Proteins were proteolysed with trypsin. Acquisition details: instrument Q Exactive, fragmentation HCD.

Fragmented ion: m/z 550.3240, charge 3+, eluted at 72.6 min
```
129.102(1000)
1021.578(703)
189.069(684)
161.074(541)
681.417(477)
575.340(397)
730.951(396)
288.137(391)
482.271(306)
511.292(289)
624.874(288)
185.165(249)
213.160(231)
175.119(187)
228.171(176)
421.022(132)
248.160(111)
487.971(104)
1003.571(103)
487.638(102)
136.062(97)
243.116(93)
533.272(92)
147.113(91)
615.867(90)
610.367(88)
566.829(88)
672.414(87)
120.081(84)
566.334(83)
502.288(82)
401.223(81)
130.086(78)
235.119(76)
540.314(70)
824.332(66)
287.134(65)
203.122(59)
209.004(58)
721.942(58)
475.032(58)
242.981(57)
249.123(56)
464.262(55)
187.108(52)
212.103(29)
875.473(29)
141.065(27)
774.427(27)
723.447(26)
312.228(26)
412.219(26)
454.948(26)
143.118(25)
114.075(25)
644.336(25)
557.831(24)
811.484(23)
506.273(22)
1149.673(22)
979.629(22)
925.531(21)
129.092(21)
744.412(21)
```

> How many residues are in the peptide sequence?
15 residues long.

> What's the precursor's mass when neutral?
Take the m/z, subtract 1.00728, multiply what remains by 3, and you get 1647.950 Da.

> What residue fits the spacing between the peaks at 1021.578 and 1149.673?
Subtraction gives 128.095, which matches the residue mass of lysine (K) (128.095).

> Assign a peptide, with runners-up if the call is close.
{"GMVLVKPNSIKPHTK": "99%"}

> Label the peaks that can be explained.
- y1, 147.11
- y2, 248.16
- y4, 482.27
- y5, 610.37
- y6, 723.45
- y9, 1021.58
- y9^2+, 511.29
- y10, 1149.67
- y10^2+, 575.34
- y11^2+, 624.87
- y12^2+, 681.42
- y13^2+, 730.95
- y13^3+, 487.64
- b2, 189.07
- b3, 288.14
- b4, 401.22
- y1-H2O, 129.10
- y1-NH3, 130.09
- y4-H2O, 464.26
- y9-H2O, 1003.57
- y9-H2O^2+, 502.29
- y10-H2O^2+, 566.33
- y10-NH3^2+, 566.83
- y11-H2O^2+, 615.87
- y12-H2O^2+, 672.41
- y13-H2O^2+, 721.94
- a2, 161.07
- internal VL-CO, 185.17
- internal PN, 212.10
- internal VL, 213.16
- internal VK, 228.17
- internal PH, 235.12
- internal VLV, 312.23
- internal PNSI, 412.22
- internal PNSIK, 540.31
- y13^3+ 13C, 487.97